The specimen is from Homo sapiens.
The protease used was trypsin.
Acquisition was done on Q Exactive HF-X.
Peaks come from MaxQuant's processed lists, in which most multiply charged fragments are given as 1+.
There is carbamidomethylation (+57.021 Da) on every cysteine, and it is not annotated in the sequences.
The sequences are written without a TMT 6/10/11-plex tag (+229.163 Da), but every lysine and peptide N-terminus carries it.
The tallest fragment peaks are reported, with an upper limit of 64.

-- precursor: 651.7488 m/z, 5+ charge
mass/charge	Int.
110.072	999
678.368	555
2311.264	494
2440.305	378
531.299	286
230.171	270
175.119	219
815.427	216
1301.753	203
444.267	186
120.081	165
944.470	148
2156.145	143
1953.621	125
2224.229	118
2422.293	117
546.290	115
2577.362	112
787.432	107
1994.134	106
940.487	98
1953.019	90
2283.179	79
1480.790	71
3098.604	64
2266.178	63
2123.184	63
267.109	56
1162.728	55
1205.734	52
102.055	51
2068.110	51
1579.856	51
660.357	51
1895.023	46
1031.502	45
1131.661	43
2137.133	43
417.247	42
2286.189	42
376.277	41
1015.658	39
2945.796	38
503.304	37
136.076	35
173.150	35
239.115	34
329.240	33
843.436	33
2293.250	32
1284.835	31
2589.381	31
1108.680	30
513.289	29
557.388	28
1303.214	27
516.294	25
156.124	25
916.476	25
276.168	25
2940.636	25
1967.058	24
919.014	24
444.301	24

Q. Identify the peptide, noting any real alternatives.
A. VDSFHESTEGKVGYELKDEIER (almost certain)

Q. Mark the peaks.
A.
  102.06 immonium E
  110.07 immonium H
  120.08 immonium F
  136.08 immonium Y
  175.12 y1
  230.17 tag ion
  239.12 internal HE-CO
  267.11 internal HE
  329.24 b1
  417.25 y3
  444.27 b2
  503.30 a3
  513.29 b3-H2O
  531.30 b3
  546.29 y4
  660.36 b4-H2O
  678.37 b4
  787.43 a5
  815.43 b5
  916.48 a6
  944.47 b6
  1031.50 b7
  1131.66 y7
  1480.79 y10
  1579.86 y11
  1994.13 y13
  2123.18 y14
  2224.23 y15
  2293.25 y16-H2O
  2311.26 y16
  2422.29 y17-H2O
  2440.31 y17
  2577.36 y18